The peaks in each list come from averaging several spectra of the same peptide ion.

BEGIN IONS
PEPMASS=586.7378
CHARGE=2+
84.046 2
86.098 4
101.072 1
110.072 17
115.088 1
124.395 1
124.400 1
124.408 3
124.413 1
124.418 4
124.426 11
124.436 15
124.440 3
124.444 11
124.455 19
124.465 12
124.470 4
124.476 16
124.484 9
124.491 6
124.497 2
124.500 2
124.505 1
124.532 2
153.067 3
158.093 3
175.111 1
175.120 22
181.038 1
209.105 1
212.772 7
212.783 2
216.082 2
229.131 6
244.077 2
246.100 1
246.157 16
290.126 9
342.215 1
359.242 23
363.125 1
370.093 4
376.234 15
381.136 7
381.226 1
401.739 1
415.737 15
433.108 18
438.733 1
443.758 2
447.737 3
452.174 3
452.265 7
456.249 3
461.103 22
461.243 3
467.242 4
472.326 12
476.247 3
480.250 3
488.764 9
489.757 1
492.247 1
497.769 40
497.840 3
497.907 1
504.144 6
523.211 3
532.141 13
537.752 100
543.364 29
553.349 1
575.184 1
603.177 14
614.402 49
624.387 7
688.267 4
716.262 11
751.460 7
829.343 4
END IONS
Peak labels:
175.120 y1 +R
246.157 y2 +A
359.242 y3 +I
472.326 y4 +I
543.364 y5 +A
614.402 y6 +A
158.093 y1-NH3
229.131 y2-NH3
342.215 y3-NH3
244.077 b2-H3PO4
461.103 b3-H3PO4
532.141 b4-H3PO4
603.177 b5-H3PO4
716.262 b6-H3PO4
829.343 b7-H3PO4
537.752 precursor-H3PO4(2+)
86.098 L/I immonium
110.072 H immonium
Peptide matches:
- T(+79.97)C(+57.02)H(+79.97)AAIIAR [0.99]
Chemical formula: C42H75N15O18P2S
Cleavages seen: 6 of 8
Source protein: Phosphoenolpyruvate synthase (ppsA, P23538)
Residues: 419-427

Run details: The sample was obtained from Escherichia coli. Dissociation method: HCD.